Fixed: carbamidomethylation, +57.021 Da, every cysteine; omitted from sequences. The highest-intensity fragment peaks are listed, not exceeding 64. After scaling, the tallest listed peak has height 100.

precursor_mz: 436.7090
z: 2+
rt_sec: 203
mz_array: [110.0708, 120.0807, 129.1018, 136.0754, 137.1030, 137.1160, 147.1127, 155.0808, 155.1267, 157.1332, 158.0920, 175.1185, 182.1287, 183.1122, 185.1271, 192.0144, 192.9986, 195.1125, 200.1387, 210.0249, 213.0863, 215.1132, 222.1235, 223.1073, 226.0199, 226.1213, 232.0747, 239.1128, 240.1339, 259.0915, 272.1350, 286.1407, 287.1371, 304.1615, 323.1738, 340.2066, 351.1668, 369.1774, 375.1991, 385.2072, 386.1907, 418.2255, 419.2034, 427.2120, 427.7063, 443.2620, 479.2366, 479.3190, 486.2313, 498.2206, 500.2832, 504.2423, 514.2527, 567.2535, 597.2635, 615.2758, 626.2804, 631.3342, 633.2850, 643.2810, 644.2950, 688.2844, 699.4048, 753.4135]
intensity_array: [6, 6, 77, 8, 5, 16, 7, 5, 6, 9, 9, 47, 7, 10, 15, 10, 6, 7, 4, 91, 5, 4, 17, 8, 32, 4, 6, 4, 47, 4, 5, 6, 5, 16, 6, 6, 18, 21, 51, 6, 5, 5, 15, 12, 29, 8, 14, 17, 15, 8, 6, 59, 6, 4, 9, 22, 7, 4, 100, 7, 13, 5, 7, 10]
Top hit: [Gln->pyro-Glu]-QKEEAER (99%)
Mods: cyclisation to pyroglutamate on the N-terminus; Mass error: -0.1 ppm; Matched intensity: 47%; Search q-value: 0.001; Protein's organism: Homo sapiens; Order not shown by the fragments: Q1-K2
What each peak is:
mz,ion
175.12,y1
304.16,y2
375.20,y3
504.24,y4
633.29,y5
240.13,b2
369.18,b3
498.22,b4
158.09,y1-NH3
287.14,y2-NH3
486.23,y4-H2O
615.28,y5-H2O
222.12,b2-H2O
223.11,b2-NH3
351.17,b3-H2O
427.71,p-H2O++
259.09,EE internal

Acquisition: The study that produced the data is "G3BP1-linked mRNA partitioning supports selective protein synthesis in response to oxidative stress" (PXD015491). The sample derives from Homo sapiens. Experimental condition: strain: PC-3; material: cells; extract: streptavidin pull-down of APEX-biotinylated proteins; silac mix: light empty-vector APEX control and heavy APEX-G3BP1. Enzymatic digestion was performed using trypsin. Run on Orbitrap Fusion Lumos, fragmented with HCD.